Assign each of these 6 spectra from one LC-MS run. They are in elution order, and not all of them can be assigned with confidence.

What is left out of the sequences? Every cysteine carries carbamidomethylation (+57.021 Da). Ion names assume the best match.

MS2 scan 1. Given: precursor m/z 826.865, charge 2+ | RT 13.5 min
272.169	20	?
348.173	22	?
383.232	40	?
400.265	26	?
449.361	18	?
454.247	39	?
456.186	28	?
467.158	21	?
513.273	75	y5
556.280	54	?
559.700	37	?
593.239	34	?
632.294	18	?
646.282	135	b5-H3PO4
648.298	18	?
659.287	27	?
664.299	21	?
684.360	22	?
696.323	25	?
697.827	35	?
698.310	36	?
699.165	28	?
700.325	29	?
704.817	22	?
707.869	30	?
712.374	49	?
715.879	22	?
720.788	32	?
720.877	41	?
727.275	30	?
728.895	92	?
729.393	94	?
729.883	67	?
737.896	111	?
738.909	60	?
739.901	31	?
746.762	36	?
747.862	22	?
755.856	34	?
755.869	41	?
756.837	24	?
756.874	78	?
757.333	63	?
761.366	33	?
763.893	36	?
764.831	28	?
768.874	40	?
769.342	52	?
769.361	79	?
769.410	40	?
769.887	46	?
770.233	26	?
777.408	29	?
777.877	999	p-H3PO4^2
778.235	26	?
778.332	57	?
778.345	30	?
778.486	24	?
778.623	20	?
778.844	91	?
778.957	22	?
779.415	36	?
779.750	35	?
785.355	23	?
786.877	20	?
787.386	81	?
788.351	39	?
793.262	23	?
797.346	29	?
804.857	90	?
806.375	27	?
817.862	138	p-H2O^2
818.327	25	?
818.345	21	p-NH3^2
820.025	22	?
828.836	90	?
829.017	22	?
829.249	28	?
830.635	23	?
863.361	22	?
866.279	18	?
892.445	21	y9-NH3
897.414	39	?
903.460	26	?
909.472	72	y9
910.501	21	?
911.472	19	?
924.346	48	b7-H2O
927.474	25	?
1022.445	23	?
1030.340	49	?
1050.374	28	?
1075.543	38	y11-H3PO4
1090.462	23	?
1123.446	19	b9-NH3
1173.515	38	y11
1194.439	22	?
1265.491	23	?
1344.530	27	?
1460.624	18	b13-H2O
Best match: RRS(+79.97)PS(+79.97)PTPTPGPSR, weak, 60%

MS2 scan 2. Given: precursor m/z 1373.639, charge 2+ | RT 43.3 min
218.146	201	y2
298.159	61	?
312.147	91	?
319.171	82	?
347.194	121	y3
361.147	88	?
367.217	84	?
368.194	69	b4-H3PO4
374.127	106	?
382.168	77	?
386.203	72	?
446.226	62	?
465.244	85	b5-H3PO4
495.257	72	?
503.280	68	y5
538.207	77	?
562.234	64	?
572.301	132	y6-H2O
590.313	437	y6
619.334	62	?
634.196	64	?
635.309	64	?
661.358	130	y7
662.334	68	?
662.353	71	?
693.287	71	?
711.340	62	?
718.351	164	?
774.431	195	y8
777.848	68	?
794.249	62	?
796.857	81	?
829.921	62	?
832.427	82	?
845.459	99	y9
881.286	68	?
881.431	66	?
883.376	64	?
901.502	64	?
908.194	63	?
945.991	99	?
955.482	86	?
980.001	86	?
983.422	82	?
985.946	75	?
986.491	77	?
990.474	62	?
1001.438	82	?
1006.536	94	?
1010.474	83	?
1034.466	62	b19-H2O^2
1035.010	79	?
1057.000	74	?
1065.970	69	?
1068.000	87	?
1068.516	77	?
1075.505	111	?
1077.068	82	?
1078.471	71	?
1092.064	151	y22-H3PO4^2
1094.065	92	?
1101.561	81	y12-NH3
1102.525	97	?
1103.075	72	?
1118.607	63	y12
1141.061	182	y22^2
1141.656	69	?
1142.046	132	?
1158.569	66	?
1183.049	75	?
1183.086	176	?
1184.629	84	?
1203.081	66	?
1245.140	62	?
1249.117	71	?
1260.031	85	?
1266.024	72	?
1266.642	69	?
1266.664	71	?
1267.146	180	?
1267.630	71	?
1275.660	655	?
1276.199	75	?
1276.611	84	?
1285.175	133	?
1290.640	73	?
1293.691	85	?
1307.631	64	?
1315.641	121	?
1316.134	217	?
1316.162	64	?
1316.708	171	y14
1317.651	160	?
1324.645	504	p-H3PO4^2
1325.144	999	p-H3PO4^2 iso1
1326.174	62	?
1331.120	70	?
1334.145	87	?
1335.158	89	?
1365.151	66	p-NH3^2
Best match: ANVT(+79.97)PQSSS(+79.97)ELRPTTTAALASGVEAK, very weak, 35%; ANVT(+79.97)PQSS(+79.97)SELRPTTTAALASGVEAK, very weak, 25%; ANVT(+79.97)PQS(+79.97)SSELRPTTTAALASGVEAK, very weak, 25%

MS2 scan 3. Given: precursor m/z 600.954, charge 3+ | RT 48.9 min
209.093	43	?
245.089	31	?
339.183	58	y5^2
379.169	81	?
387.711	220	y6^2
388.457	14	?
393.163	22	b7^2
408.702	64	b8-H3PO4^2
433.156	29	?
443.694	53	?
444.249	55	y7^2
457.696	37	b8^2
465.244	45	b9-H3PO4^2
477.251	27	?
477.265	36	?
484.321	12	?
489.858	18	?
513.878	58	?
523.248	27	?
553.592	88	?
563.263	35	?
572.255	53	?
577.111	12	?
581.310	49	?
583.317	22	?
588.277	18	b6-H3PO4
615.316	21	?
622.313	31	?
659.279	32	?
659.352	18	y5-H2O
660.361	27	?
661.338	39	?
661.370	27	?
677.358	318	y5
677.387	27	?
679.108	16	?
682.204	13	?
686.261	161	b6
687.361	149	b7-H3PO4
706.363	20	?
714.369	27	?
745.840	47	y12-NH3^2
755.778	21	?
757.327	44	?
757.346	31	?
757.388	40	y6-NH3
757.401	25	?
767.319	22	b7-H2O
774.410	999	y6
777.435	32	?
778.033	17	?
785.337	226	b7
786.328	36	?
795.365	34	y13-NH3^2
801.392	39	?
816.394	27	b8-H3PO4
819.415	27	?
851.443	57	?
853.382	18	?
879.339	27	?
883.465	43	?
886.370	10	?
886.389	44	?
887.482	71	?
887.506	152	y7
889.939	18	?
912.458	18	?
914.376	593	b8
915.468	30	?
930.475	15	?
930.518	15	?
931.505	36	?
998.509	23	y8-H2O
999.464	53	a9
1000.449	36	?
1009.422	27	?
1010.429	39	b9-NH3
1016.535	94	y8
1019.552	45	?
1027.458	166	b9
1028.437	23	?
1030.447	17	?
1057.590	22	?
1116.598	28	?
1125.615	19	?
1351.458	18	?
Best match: GHVS(+79.97)PQVELPPYLER, strong, 90%
PTMs: phosphorylation on S4
Molecular formula: C78H122N21O26P
Cleavages seen: 5 of 14
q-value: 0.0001

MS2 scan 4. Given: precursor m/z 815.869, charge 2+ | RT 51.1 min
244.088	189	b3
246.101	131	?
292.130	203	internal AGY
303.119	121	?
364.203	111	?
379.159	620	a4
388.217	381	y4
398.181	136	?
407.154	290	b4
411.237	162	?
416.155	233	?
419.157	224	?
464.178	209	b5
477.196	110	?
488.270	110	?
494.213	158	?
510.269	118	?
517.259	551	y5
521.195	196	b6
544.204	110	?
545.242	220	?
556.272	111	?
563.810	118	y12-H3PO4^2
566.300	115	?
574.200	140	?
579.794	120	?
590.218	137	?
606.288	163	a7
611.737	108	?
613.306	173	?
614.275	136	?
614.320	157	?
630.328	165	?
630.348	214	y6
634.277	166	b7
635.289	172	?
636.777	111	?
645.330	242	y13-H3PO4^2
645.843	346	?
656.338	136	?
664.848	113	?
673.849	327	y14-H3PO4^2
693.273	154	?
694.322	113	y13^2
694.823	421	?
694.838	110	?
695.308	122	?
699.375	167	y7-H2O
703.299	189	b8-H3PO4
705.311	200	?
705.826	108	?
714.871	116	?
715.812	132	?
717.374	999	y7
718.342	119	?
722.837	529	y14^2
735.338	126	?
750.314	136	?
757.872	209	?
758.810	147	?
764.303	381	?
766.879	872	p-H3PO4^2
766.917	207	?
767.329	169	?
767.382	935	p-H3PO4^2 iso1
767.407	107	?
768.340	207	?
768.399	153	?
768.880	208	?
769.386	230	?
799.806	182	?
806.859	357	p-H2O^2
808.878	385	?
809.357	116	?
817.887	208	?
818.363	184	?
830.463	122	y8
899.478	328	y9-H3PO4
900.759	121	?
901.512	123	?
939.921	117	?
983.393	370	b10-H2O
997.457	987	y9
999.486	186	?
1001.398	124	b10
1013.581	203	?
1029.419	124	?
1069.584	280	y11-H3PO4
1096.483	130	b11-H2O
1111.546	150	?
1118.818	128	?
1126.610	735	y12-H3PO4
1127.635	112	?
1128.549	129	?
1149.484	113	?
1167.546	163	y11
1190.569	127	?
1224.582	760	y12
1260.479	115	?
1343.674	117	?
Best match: DAGYGGLS(+79.97)LSIEGPSK, very strong, 99%
PTMs: phosphorylation on S8
Molecular formula: C67H108N17O28P
Cleavages seen: 11 of 15
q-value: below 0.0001

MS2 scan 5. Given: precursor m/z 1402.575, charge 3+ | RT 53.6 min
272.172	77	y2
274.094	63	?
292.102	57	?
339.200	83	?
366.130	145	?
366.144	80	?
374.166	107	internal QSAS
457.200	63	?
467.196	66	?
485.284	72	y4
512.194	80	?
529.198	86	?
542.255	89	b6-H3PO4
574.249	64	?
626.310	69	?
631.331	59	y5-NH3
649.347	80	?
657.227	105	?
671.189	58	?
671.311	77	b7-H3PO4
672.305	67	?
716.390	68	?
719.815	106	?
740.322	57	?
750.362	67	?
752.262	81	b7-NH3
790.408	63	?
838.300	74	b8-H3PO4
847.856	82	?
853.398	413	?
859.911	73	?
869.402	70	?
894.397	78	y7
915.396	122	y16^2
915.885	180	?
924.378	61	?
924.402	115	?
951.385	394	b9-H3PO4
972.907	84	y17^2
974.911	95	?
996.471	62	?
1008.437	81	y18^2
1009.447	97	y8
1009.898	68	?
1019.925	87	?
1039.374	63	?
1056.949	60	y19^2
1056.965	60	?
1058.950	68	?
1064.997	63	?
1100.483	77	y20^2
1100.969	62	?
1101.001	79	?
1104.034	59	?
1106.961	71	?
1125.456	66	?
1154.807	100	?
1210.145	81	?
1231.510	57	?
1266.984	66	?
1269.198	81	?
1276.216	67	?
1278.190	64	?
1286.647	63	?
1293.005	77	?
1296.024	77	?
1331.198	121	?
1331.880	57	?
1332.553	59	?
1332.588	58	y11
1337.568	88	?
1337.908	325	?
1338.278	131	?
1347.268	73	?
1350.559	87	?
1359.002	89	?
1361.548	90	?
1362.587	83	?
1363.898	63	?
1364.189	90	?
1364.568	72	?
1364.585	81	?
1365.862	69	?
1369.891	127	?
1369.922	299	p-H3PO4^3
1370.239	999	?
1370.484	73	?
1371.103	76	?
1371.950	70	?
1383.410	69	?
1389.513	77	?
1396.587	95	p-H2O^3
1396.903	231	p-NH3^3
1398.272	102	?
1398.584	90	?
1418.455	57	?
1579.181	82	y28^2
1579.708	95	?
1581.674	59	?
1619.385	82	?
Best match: S(+79.97)QSASVES(+79.97)IPEVLEECTSPADHSDSASVHDMDYVNPR, weak, 55%; SQSAS(+79.97)VES(+79.97)IPEVLEECTSPADHSDSASVHDMDYVNPR, very weak, 25%

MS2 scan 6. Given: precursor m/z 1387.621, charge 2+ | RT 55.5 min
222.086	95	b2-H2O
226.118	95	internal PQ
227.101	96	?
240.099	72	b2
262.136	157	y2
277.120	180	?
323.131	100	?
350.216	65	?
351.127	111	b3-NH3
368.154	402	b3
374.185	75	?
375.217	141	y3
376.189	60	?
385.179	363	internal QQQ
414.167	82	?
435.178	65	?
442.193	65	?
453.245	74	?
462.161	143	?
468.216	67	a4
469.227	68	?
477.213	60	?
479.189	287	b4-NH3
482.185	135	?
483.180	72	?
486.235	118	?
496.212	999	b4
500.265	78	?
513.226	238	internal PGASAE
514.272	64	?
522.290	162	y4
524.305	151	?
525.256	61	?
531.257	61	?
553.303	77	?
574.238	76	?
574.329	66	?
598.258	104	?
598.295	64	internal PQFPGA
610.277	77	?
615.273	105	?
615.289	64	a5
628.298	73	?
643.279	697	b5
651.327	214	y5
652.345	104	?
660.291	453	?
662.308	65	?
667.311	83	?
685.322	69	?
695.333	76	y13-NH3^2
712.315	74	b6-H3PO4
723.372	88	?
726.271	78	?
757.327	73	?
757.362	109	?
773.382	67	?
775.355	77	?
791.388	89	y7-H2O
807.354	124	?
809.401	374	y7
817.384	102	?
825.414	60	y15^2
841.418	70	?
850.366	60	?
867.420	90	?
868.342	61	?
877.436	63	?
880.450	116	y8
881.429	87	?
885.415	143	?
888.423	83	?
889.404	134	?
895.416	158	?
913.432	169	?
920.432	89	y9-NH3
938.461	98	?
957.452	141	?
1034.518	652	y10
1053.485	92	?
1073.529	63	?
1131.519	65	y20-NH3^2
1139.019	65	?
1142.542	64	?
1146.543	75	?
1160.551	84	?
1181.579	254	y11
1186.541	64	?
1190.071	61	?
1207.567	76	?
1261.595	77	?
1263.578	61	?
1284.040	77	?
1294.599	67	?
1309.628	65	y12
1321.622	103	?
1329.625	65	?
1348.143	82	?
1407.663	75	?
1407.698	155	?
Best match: (-17.03)-QQQQFS(+79.97)SLDDKPQFPGASAEFIDK, moderate, 65%; (-17.03)-QQQQFSS(+79.97)LDDKPQFPGASAEFIDK, very weak, 30%

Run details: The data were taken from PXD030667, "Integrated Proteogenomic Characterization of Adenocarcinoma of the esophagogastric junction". This one is from Homo sapiens. Enzyme used for proteolysis: trypsin. Measurements were performed with autoflex as the instrument.